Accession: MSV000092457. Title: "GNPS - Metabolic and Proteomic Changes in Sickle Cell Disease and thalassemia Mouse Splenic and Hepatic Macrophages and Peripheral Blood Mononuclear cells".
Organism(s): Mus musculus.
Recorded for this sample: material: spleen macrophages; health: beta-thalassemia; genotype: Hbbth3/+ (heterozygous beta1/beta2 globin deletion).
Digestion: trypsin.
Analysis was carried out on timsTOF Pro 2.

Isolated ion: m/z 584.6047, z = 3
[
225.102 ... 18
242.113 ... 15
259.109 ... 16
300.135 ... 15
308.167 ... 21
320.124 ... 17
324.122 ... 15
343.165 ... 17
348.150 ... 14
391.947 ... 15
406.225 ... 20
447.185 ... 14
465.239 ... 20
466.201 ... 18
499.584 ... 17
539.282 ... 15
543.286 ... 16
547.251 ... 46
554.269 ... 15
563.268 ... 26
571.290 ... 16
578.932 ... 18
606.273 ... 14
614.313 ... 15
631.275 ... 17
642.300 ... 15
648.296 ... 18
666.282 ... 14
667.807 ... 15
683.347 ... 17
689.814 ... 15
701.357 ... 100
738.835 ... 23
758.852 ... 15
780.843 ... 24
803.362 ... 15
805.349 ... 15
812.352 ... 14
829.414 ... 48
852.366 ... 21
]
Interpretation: KM(ox)VGDM(ox)TGAQSHASTAK (98%)
Chemical formula: C69H118N22O27S2; Monoisotopic mass: 1750.7978 Da; Mass error: -3.2 ppm; Backbone bonds with an ion: 9 of 16; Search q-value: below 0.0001
Peak annotations: 259.109 is b2-NH3, 406.225 is y4, 547.251 is b5, 563.268 is prec-CH4SO 3+, 578.932 is prec-NH3 3+, 614.313 is y6, 683.347 is y7-H2O, 701.357 is y7, 738.835 is y15 2+, 803.362 is b16 2+, 812.352 is y16 2+, 829.414 is y8, 852.366 is b8